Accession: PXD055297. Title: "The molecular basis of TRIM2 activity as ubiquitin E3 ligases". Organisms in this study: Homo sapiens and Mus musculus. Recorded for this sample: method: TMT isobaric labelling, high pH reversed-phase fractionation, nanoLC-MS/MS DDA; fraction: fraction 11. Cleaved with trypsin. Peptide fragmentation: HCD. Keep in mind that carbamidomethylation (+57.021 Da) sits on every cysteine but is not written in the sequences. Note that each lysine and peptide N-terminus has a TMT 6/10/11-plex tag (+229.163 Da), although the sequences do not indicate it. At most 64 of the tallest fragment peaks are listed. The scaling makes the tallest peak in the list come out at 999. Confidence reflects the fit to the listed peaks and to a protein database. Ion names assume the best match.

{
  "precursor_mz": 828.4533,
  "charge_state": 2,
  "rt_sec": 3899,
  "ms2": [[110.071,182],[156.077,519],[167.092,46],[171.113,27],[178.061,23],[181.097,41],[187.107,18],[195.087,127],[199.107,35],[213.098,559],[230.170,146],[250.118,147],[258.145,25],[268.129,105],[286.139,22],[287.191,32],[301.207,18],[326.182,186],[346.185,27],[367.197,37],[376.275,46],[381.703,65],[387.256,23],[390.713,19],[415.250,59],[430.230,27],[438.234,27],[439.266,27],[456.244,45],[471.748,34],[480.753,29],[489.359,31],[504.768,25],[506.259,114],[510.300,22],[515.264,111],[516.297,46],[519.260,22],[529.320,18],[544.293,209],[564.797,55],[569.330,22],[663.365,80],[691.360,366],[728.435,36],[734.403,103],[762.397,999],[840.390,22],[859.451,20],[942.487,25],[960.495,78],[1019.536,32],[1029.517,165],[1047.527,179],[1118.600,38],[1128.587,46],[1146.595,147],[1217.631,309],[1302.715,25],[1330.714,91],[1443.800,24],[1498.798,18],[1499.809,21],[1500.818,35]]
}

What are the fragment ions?
156.077 is y1, 213.098 is y2, 326.182 is y3, 439.266 is y4, 510.300 is y5, 287.191 is b1, 415.250 is b2, 544.293 is b3, 691.360 is b4, 762.397 is b5, 859.451 is b6, 960.495 is b7, 1047.527 is b8, 1146.595 is b9, 1217.631 is b10, 1330.714 is b11, 1443.800 is b12, 1500.818 is b13, 195.087 is y2-H2O, 942.487 is b7-H2O, 1029.517 is b8-H2O, 1128.587 is b9-H2O, 387.256 is a2, 516.297 is a3, 663.365 is a4, 734.403 is a5, 1019.536 is a8, 1118.600 is a9, 1302.715 is a11, 171.113 is internal VA, 181.097 is internal PT-H2O, 187.107 is internal SV, 199.107 is internal PT, 258.145 is internal SVA, 268.129 is internal PTS-H2O, 286.139 is internal PTS, 456.244 is internal PTSVA, 569.330 is internal PTSVAI, 110.071 is Imm-H, 230.170 is intact tag

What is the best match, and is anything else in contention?
1. GQEFAPTSVAIIGH, probability 0.99

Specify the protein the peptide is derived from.
GPI inositol-deacylase (Pgap1, Q3UUQ7, Mus musculus), residues 160 to 173.

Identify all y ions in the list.
y1, y2, y3, y4 and y5.

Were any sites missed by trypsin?
The peptide contains none.